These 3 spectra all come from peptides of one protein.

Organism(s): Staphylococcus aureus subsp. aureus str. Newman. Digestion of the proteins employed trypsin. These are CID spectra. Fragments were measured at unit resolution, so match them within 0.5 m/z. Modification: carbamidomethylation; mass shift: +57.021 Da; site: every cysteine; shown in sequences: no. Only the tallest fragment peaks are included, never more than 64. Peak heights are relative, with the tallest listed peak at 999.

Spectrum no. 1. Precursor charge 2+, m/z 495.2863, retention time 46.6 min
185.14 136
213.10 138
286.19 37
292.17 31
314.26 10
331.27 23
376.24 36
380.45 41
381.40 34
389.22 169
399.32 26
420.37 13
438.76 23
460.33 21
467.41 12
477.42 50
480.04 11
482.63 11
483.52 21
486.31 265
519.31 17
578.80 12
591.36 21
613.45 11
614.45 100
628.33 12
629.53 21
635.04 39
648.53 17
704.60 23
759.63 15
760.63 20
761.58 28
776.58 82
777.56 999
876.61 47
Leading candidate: IVYQSLTR[+10.0083]
Chance of being right: 99%
Labelled peaks: [(777.56, "y6"), (389.22, "y6^2"), (213.10, "b2"), (185.14, "y1"), (614.45, "y5"), (876.61, "y7"), (286.19, "y2"), (376.24, "b3"), (399.32, "y3"), (704.60, "b6"), (438.76, "y7^2"), (591.36, "b5")]

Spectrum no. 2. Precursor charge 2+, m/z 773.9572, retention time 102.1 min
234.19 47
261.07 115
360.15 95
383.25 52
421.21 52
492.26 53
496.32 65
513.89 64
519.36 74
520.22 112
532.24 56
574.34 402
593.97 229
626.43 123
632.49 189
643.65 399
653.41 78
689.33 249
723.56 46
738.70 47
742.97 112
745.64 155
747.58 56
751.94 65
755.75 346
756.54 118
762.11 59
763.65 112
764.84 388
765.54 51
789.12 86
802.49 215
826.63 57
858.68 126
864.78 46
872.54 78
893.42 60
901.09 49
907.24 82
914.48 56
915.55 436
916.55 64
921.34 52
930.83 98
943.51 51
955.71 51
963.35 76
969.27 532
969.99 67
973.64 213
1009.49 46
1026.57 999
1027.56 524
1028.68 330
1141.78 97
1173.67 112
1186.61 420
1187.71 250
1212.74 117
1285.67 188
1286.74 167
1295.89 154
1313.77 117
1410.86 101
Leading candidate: K[+8.0142]PTALIILDGFANR[+10.0083]
Chance of being right: 99%
Labelled peaks: [(915.55, "y8"), (574.34, "y5"), (764.84, "prec-18^2"), (689.33, "y6"), (802.49, "y7"), (973.64, "b9"), (632.49, "b6"), (745.64, "b7"), (858.68, "b8"), (1313.77, "y12"), (1212.74, "y11"), (1410.86, "y13"), (1141.78, "y10"), (519.36, "b5"), (916.55, "y8 M+1"), (955.71, "b9-18"), (234.19, "b2")]

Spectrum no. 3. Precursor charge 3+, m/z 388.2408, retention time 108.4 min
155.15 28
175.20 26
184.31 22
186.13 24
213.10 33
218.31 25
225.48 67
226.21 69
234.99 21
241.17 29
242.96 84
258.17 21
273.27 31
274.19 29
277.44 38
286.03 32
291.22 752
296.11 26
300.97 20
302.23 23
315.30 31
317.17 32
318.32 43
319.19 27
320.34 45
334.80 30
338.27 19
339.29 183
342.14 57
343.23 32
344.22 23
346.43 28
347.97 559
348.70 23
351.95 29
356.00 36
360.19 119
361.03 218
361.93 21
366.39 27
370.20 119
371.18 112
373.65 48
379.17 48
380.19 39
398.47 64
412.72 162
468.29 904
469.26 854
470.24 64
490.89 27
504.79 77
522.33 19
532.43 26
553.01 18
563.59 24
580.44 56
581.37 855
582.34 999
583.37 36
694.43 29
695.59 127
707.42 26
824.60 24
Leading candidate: HLFALLELAK[+8.0142]
Chance of being right: 99%
Labelled peaks: [(582.34, "b5"), (468.29, "y4"), (581.37, "y5"), (291.22, "y5^2"), (347.97, "y6^2"), (339.29, "y3"), (412.72, "b7^2"), (695.59, "b6"), (370.20, "a3"), (226.21, "y2"), (583.37, "b5 M+1"), (694.43, "y6"), (155.15, "y1"), (824.60, "b7")]

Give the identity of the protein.
2,3-bisphosphoglycerate-independent phosphoglycerate mutase (gpmI, P64269).

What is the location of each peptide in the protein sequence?
KPTALIILDGFANR (4-17), IVYQSLTR (74-81), HLFALLELAK (128-137).

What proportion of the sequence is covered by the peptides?
Coverage 6% (32/505 residues).